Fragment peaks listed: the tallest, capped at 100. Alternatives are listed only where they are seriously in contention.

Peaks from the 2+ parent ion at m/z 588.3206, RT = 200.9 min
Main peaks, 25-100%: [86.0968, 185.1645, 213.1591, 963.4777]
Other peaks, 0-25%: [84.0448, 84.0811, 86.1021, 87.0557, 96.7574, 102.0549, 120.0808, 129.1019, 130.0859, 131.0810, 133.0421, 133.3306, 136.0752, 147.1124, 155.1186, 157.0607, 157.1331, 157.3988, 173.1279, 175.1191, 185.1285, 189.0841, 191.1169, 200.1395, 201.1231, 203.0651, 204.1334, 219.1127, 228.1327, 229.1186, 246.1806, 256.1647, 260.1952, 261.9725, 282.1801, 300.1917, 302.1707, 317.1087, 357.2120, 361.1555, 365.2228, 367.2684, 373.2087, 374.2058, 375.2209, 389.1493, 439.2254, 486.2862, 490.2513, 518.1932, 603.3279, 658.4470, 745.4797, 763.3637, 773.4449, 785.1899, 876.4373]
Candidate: VLSLC(+57.02)LDEVK (prob. 0.99)
Modifications: carbamidomethylation on C5
Chemical formula: C51H90N12O17S
Theoretical neutral mass: 1174.6268 Da
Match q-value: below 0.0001
Protein match: Proteasome subunit beta (TRIADDRAFT_50465, B3S239)
Precursor neutral mass: 1174.627 Da
Peak identities: 84.0448 is E-H2O immonium, 84.0811 is K-NH3 immonium, 86.0968 is L/I immonium, 102.0549 is E immonium, 129.1019 is y1-H2O, 130.0859 is y1-NH3, 133.0421 is C(cam) immonium, 147.1124 is y1, 173.1279 is internal LS-CO, 185.1645 is a2, 201.1231 is internal LS, 213.1591 is b2, 229.1186 is internal LD, 246.1806 is y2, 282.1801 is b3-H2O, 300.1917 is b3, 302.1707 is y5(2+), 357.2120 is y3-H2O, 361.1555 is internal SLC(+57.02), 375.2209 is y3, 389.1493 is internal C(+57.02)LD, 490.2513 is y4, 518.1932 is internal C(+57.02)LDE, 603.3279 is y5, 763.3637 is y6, 963.4777 is y8

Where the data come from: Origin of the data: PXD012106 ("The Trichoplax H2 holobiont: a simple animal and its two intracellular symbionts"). Taxonomy: Trichoplax sp. H2. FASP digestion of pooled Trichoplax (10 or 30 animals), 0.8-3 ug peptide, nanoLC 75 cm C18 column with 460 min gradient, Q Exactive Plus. Experimental condition: material: whole animals. enzyme=trypsin. Method used for fragmentation: HCD.